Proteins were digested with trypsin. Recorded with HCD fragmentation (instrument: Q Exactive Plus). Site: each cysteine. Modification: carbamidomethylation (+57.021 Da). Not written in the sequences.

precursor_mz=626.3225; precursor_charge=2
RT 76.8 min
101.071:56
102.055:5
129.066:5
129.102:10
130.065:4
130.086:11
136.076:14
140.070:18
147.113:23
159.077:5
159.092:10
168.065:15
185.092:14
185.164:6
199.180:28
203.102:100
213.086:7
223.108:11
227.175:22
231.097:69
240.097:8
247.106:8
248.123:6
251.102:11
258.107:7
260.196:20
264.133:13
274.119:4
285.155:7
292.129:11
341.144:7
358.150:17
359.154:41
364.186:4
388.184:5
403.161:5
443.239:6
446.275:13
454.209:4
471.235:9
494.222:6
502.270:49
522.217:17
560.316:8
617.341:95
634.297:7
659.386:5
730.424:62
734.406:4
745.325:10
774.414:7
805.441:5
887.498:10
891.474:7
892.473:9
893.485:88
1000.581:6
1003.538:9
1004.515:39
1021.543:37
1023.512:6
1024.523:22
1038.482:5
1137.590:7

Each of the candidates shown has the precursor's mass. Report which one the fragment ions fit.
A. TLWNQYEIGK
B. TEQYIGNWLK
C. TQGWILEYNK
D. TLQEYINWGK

Chosen: B (TEQYIGNWLK). Matched b and y ion counts: 1 for A, 11 for B, 1 for C and 2 for D.

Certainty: 0.99
Annotated peaks:
a2: 203.102
y5: 617.341
y7: 893.485
b2: 231.097
y6: 730.424
imm Q: 101.071
b3: 359.154
y8-NH3: 1004.515
y8: 1021.543
y1: 147.113
y2: 260.196
b4: 522.217
internal GNW: 358.150
imm Y: 136.076
internal QY-CO: 264.133
y3: 446.275
y1-NH3: 130.086
internal QY: 292.129
imm W: 159.092
y1-H2O: 129.102
internal IGNW: 471.235
y4: 560.316
internal EQ-H2O: 240.097
b2-H2O: 213.086
internal IGN: 285.155
b3-H2O: 341.144
internal EQ: 258.107
a4: 494.222
imm E: 102.055